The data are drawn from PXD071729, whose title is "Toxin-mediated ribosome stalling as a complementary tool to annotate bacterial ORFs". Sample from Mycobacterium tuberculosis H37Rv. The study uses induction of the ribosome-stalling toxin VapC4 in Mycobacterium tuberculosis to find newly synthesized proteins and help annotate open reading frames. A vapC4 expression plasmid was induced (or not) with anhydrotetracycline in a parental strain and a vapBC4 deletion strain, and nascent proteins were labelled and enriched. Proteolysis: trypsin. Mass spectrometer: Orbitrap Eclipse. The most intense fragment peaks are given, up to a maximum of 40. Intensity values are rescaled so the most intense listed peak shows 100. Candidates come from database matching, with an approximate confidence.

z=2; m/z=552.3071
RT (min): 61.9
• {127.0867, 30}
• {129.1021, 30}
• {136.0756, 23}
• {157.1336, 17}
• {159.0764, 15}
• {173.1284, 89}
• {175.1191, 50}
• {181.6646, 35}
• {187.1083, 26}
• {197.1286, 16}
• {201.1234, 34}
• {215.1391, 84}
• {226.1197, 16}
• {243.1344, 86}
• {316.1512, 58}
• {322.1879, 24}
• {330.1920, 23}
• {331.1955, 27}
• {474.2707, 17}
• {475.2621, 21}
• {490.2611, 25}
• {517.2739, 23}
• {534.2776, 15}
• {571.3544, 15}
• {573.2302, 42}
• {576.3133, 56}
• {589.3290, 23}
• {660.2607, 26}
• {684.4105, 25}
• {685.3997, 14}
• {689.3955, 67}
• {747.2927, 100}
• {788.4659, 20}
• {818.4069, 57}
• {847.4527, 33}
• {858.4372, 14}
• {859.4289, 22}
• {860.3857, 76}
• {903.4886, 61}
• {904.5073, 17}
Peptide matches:
  SLDVLTAQTR [firm]
Modified residues: none; Precursor mass error: +1.3 ppm; Intensity explained: 31%; Order taken from the database: S1-L2, A7-T9
Peak identities: a2 173.1284, y1 175.1191, b2 201.1234, b3 316.1512, y4 475.2621, y5 576.3133, y6 689.3955, y7 788.4659, y8 903.4886